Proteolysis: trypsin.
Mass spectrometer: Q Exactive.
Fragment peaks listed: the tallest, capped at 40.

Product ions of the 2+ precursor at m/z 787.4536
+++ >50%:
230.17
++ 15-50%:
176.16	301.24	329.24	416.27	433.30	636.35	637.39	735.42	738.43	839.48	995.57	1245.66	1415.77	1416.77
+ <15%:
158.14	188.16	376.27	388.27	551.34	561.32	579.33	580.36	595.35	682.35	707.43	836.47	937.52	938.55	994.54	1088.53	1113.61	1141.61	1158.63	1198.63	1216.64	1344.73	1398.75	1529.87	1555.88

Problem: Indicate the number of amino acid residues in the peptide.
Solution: Number of residues: 11.

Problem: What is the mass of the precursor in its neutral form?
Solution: 1572.893 Da, which is the difference m/z − 1.00728 multiplied by 2.

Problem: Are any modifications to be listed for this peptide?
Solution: Yes. To be listed: a TMT 6/10/11-plex tag on the N-terminus and a TMT 6/10/11-plex tag on K11.

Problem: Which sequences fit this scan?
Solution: [TMT6plex]-VSYGVTTGFGK[TMT6plex]
Reliability: 99%

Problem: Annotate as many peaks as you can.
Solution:
230.17 intact tag
301.24 a1
329.24 b1
376.27 y1
388.27 a2
416.27 b2
433.30 y2
551.34 a3
561.32 b3-H2O
579.33 b3
580.36 y3
636.35 b4
637.39 y4
707.43 a5
735.42 b5
738.43 y5
836.47 b6
839.48 y6
937.52 b7
938.55 y7
994.54 b8
995.57 y8
1113.61 a9
1141.61 b9
1158.63 y9
1198.63 b10
1245.66 y10

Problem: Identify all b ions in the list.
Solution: b1, b2, b3, b4, b5, b6, b7, b8, b9 and b10.

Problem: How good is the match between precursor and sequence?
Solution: Referenced to the computed m/z of 787.4531, the error is +0.6 ppm.